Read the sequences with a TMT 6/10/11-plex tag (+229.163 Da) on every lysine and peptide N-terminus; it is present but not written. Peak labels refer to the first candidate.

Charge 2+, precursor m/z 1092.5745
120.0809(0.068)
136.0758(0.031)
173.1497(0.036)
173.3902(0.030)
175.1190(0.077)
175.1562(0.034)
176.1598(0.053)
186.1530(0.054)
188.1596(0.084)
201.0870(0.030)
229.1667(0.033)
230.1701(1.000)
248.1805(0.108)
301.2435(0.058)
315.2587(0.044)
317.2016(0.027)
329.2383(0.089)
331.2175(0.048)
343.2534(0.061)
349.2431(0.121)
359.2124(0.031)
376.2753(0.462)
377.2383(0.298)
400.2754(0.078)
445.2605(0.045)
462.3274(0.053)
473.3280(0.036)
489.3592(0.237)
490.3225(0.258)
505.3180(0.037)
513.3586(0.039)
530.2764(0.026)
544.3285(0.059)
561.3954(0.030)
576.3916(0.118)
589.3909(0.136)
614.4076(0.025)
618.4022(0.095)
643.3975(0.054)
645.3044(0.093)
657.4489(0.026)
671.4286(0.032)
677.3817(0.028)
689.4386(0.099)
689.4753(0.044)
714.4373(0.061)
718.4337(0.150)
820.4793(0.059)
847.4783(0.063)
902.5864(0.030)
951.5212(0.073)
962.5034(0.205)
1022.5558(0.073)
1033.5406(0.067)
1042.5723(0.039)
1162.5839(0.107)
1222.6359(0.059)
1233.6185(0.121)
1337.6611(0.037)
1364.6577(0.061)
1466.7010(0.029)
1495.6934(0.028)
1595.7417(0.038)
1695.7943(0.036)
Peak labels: 376.2753 -> y1 +K, 489.3592 -> y2 +L, 618.4022 -> y3 +E, 689.4386 -> y4 +A, 820.4793 -> y5 +M, 951.5212 -> y6 +M, 1022.5558 -> y7 +A, 1222.6359 -> y9 +AE, 1337.6611 -> y10 +D, 1466.7010 -> y11 +E, 1595.7417 -> y12 +E, 377.2383 -> b1 +F, 490.3225 -> b2 +L, 589.3909 -> b3 +V, 718.4337 -> b4 +E, 847.4783 -> b5 +E, 962.5034 -> b6 +D, 1033.5406 -> b7 +A, 1162.5839 -> b8 +E, 1233.6185 -> b9 +A, 1364.6577 -> b10 +M, 1495.6934 -> b11 +M, 671.4286 -> y4-H2O, 349.2431 -> a1, 462.3274 -> a2, 561.3954 -> a3, 201.0870 -> internal-AE, 120.0809 -> Imm-F, 230.1701 -> tag ion
Sequence: FLVEEDAEAMMAELK 99%
Modifications: only the fixed ones
Chemical formula: C91[13C]8H160N18[15N]2O30S2
Monoisotopic mass: 2183.1260 Da
Error: +3.9 ppm
Bond coverage: 14 of 14
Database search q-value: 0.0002
Source protein: Troponin C, isoform 1 (TpnC41C, P47947)
Position in protein: 76-90
Organism: Drosophila melanogaster
Measured neutral mass: 2183.134 Da

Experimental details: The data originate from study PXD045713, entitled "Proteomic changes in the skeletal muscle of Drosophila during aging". The sample was sourced from Drosophila melanogaster. Sample conditions: run type: fraction series; strain: w1118; material: thorax (skeletal muscle), male; mixed conditions: age 1 week and 8 weeks; fraction: 15. Digestion: trypsin. Spectra were acquired by HCD fragmentation; the instrument was Orbitrap Fusion.